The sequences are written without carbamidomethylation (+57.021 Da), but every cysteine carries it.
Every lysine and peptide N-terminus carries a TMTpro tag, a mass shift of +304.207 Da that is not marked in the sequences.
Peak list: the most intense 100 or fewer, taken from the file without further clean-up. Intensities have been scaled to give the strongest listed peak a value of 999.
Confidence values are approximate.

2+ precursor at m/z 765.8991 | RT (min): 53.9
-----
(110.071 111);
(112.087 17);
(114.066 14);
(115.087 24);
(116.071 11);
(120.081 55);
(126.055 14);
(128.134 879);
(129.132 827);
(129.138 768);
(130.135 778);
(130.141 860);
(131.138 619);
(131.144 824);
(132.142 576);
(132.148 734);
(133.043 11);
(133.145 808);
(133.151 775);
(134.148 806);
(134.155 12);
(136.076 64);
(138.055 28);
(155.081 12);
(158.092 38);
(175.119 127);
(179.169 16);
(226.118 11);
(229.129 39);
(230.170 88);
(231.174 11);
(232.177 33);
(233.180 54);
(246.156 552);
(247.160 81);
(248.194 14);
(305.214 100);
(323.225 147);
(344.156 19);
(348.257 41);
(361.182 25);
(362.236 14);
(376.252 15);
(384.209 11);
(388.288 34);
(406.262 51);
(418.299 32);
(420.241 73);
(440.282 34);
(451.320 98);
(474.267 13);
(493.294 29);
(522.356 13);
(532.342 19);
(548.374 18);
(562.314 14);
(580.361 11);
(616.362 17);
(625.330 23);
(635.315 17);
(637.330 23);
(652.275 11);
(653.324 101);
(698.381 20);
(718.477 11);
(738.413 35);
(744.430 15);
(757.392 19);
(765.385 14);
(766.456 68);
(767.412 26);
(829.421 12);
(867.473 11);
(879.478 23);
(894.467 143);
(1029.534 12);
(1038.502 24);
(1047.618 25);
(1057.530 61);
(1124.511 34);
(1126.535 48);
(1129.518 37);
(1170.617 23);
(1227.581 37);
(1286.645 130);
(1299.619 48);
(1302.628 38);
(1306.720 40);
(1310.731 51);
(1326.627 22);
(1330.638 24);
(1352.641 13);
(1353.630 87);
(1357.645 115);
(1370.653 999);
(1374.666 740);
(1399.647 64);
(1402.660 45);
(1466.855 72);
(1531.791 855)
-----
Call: TSCLQYLDAR
Chance of being right: 99%
Could also be: none found
Modifications: only the fixed ones
Monoisotopic mass: 1529.7833 Da
Intensity explained: 69%
Backbone bonds with an ion: 8 of 9
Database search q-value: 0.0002
Protein match: Protein phosphatase 1 regulatory subunit 37 (Ppp1r37, B2RYF1)
Protein's organism: Rattus norvegicus
Precursor neutral mass: 1529.784 Da
Ion assignments: tag reporter 128.134, tag reporter 130.141, tag reporter 129.132, tag reporter 131.144, tag reporter 133.145, tag reporter 134.148, tag reporter 130.135, tag reporter 133.151, tag reporter 129.138, tag reporter 132.148, tag reporter 131.138, tag reporter 132.142, y2+ 246.156, b5+ 894.467, y1+ 175.119, b3+ 653.324, whole tag 305.214, y2+ iso1 247.160, Imm-Y 136.076, b6+ 1057.530, b1+ 406.262, y2-NH3+ 229.129, y1-NH3+ 158.092, b2+ 493.294, y3+ 361.182, y8+ 1038.502, y5+ 637.330, a3+ 625.330, b7+ 1170.617, p-NH3++ 757.392, y3-NH3+ 344.156, b3-H2O+ 635.315, Imm-R-NH3 112.087, y4+ 474.267, a6+ 1029.534, tag reporter 134.155, Imm-C(cam) 133.043

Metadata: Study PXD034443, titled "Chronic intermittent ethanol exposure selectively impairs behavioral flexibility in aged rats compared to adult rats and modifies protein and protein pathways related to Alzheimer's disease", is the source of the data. The sample material stems from Rattus norvegicus. Sample details: material: hippocampus; time: aged (70 weeks old at start); tmt mix: ethanol gavage and water gavage rats; fraction: 24. Proteins were proteolysed with trypsin. Data acquired on Q Exactive HF.